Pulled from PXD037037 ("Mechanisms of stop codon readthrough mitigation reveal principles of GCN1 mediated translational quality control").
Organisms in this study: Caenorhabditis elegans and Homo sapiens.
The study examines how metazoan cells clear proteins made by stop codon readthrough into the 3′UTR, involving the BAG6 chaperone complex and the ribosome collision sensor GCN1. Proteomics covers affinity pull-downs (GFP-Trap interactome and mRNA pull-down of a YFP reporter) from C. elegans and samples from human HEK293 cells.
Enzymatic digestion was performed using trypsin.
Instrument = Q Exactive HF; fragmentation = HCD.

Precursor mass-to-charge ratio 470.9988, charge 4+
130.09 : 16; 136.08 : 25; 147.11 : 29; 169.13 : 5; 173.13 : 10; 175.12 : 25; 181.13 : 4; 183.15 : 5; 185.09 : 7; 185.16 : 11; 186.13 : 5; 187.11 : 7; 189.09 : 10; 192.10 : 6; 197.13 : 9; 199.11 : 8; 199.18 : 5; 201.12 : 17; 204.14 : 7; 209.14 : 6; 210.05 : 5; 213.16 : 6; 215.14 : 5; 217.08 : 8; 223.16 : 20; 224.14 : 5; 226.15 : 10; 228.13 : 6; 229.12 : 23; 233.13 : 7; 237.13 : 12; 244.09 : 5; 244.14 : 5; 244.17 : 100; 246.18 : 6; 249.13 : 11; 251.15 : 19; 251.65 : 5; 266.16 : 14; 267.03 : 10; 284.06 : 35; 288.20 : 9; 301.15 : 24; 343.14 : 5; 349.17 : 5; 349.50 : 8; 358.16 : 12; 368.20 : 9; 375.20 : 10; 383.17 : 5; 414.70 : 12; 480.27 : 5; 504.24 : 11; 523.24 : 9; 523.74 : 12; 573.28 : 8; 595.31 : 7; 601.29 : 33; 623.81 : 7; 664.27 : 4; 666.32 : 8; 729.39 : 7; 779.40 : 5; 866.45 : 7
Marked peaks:
175.12 → y1+
375.20 → y3+
504.24 → y4+
601.29 → y5+
301.15 → y5++
729.39 → y6+
866.45 → y7+
368.20 → y9+++
251.15 → b2+
666.32 → b6+
779.40 → b7+
223.16 → a2+
Candidate sequences:
1) HLQTADLHVHKPEAER: confident
Formula: C81H129N27O25 | Theoretical neutral mass: 1879.9653 Da | Matched intensity: 23% | Bonds covered: 9 of 15 | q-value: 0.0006 | From protein: Mitochondrial import receptor subunit tomm-70 (tomm-70, Q02335) | Position in protein: 471-486 | Species: Caenorhabditis elegans | Observed mass: 1879.966 Da